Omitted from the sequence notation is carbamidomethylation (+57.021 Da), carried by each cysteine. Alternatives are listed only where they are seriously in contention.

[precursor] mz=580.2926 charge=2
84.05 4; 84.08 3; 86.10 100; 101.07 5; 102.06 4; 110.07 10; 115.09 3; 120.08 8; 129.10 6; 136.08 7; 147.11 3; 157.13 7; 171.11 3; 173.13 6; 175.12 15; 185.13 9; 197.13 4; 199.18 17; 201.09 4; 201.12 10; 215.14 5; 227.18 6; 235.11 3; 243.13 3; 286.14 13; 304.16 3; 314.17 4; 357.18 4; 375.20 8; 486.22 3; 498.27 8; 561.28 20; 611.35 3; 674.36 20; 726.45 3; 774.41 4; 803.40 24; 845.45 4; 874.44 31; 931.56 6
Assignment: GDIAELWAQ[Deamidated]R
Estimated probability: 99%
Next best: none
Mods: deamidation on Q9
Calculated monoisotopic mass: 1158.5669 Da
Cleavages seen: 7 of 9
Precursor neutral mass: 1158.571 Da
Residues whose order the peaks leave open: G1-I3
What each peak is: 84.05 [immonium E-H2O], 86.10 [immonium L/I], 102.06 [immonium E], 157.13 [IA-CO internal], 175.12 [y1], 185.13 [IA internal], 201.09 [AE internal], 215.14 [EL-CO internal], 243.13 [EL internal], 286.14 [b3], 304.16 [y2], 314.17 [IAE internal], 357.18 [b4], 375.20 [y3], 486.22 [b5], 561.28 [y4], 674.36 [y5], 803.40 [y6], 874.44 [y7]

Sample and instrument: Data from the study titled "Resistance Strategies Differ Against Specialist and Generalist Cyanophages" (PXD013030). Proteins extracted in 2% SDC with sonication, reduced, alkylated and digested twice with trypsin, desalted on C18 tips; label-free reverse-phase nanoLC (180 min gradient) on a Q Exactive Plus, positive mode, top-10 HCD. Recorded for this sample: organism: Synechococcus; treatment: cyanophage infection. Enzyme used for proteolysis: trypsin. Fragmented using HCD.